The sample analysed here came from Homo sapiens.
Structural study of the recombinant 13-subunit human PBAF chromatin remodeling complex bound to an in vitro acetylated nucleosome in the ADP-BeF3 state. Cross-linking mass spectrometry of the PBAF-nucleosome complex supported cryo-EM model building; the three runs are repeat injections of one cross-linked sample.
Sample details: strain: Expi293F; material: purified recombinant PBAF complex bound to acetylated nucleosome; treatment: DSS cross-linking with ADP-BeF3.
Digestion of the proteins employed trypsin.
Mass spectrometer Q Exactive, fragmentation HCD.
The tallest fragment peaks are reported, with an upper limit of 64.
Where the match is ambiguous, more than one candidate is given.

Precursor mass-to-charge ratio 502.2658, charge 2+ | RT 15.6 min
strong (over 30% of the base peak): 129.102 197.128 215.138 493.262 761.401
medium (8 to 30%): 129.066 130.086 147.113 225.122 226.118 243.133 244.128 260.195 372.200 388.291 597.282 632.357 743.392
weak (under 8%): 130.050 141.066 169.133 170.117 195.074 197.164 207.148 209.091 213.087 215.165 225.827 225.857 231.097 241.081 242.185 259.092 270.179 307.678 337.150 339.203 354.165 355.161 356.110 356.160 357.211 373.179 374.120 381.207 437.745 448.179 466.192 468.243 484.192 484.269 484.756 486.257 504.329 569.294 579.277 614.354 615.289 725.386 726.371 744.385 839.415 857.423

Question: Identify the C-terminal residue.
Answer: It is lysine (K).

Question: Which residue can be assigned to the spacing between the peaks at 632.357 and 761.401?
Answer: The observed gap, 129.044, agrees with the residue mass of glutamate (E), 129.043.

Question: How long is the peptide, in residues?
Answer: Number of residues: 8.

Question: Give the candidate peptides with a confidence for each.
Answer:
* EIEEDKLK 0.99

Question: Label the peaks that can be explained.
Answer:
m/z 129.102: y1-H2O
m/z 130.086: y1-NH3
m/z 147.113: y1
m/z 215.138: a2
m/z 225.122: b2-H2O
m/z 231.097: internal EE-CO
m/z 241.081: internal EE-H2O
m/z 242.185: y2-H2O
m/z 243.133: b2
m/z 244.128: internal DK
m/z 259.092: internal EE
m/z 260.195: y2
m/z 307.678: y5-H2O^2+
m/z 354.165: b3-H2O
m/z 356.110: internal EED-H2O
m/z 357.211: internal DKL
m/z 372.200: y6-H2O^2+
m/z 374.120: internal EED
m/z 381.207: y6^2+
m/z 388.291: y3
m/z 437.745: y7^2+
m/z 486.257: internal EDKL
m/z 493.262: precursor-H2O^2+
m/z 614.354: y5-H2O
m/z 632.357: y5
m/z 743.392: y6-H2O
m/z 744.385: y6-NH3
m/z 761.401: y6
m/z 839.415: b7-H2O
m/z 857.423: b7